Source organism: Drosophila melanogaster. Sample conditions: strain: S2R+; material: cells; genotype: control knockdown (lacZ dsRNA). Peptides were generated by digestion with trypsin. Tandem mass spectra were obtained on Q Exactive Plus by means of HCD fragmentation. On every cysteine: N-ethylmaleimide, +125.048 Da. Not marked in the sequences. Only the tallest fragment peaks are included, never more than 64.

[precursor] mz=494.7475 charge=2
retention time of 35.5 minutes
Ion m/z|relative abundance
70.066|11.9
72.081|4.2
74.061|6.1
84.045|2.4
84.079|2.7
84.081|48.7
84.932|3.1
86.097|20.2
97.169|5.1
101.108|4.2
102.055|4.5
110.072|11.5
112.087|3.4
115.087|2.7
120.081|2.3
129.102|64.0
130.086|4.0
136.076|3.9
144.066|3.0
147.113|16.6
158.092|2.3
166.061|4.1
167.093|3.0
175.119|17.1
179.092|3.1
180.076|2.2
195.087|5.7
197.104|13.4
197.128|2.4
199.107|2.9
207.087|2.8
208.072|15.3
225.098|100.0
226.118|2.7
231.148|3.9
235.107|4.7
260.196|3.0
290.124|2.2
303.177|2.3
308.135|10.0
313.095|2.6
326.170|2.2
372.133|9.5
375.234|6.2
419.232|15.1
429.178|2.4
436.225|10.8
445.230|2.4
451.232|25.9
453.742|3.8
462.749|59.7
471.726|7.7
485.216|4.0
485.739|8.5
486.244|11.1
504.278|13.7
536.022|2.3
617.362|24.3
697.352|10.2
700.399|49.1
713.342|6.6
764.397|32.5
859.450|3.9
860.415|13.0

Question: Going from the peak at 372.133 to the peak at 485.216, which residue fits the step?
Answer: The gap amounts to 113.083; the matching residue is leucine or isoleucine (L/I) at residue mass 113.084.

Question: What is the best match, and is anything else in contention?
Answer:
1) SHM[Oxidation]IESLR (near certain)

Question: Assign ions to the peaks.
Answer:
mz,ion
84.045,Imm-E-H2O
86.097,Imm-L/I
102.055,Imm-E
110.072,Imm-H
112.087,Imm-R-NH3
158.092,y1-NH3+
175.119,y1+
197.104,a2+
207.087,b2-H2O+
225.098,b2+
308.135,b3-CH4SO+
372.133,b3+
375.234,y3+
419.232,y7-CH4SO++
451.232,y7++
462.749,precursor-CH4SO++
485.216,b4+
485.739,precursor-H2O++
504.278,y4+
617.362,y5+
700.399,y6-CH4SO+
764.397,y6+

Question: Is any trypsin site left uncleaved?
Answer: There are none.

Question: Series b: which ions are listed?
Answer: b2, b3 and b4.